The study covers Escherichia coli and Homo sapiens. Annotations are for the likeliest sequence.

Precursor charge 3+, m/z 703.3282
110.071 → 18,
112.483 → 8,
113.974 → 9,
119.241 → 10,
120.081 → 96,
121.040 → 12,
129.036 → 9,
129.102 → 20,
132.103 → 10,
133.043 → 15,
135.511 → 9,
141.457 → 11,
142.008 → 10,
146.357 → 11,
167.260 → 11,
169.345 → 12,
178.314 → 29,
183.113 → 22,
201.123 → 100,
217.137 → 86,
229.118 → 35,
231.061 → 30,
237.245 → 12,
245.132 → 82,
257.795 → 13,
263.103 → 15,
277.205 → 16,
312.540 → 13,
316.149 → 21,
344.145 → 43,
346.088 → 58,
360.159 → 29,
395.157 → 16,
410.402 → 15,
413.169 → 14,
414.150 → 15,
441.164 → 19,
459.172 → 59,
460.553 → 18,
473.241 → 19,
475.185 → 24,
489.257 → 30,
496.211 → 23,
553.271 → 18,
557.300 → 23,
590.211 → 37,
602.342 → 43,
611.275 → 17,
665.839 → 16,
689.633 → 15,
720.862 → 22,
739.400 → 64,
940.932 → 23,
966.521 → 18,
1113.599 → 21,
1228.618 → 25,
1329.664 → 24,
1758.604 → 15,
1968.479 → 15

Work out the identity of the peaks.
immonium H = 110.071, immonium F = 120.081, immonium C(cam) = 133.043, a_2 = 201.123, b_2 = 229.118, y_3(2+) = 245.132, y_3 = 489.257, y_8(2+) = 557.300, y_4 = 602.342, y_11-17(2+) = 720.862, y_5 = 739.400, y_7 = 966.521, y_8 = 1113.599, y_9 = 1228.618, y_10 = 1329.664

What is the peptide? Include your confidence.
EVFDC[+57.0215]QTDFNIHLWQR - 0.99

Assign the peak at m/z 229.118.
The ion at m/z 229.118 is b_2, corresponding to the first 2 residues (EV), charge 1+.

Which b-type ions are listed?
b2.